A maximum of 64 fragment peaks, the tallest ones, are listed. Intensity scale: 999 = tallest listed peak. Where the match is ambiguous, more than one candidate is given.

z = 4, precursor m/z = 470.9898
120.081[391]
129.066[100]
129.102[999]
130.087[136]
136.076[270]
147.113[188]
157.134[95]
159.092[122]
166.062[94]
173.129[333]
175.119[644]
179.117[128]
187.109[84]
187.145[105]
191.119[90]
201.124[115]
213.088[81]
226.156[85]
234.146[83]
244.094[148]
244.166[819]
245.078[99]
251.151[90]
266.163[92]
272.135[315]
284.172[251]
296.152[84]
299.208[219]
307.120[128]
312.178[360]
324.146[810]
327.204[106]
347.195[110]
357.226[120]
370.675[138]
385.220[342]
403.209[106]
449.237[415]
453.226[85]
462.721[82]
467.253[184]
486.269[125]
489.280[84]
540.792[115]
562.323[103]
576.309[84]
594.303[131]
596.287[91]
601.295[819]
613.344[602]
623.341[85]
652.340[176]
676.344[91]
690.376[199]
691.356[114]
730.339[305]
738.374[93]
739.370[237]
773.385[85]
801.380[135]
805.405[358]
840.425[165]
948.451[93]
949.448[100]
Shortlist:
- RDITDEAFKDQIHHR: 99%
Mods: none
Molecular formula: C80H125N27O26
Monoisotopic mass: 1879.9289 Da
Error: +0.6 ppm
Share of listed intensity explained: 40%
Bond coverage: 13 of 14
Organism: Homo sapiens
Neutral mass: 1879.930 Da
Order taken from the database: R1-D2
Fragment annotation: 175.119: y1+ +R, 312.178: y2+ +H, 449.237: y3+ +H, 562.323: y4+ +I, 690.376: y5+ +Q, 805.405: y6+ +D, 403.209: y6++, 467.253: y7++ +K, 540.792: y8++ +F, 576.309: y9++ +A, 272.135: b2+ +RD, 385.220: b3+ +I, 486.269: b4+ +T, 601.295: b5+ +D, 730.339: b6+ +E, 801.380: b7+ +A, 948.451: b8+ +F, 596.287: b10++ +KD, 357.226: a3+, 773.385: a7+, 120.081: imm. F, 949.448: b8+ M+1

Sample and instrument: Sample species: Homo sapiens. The sample: clinical group: histologically normal; time: fetal; material: liver; extract: basic reversed-phase peptide fractionation; method: basic reversed-phase fractionation, LTQ Orbitrap Elite; fraction: 23. Spectra were acquired by HCD fragmentation.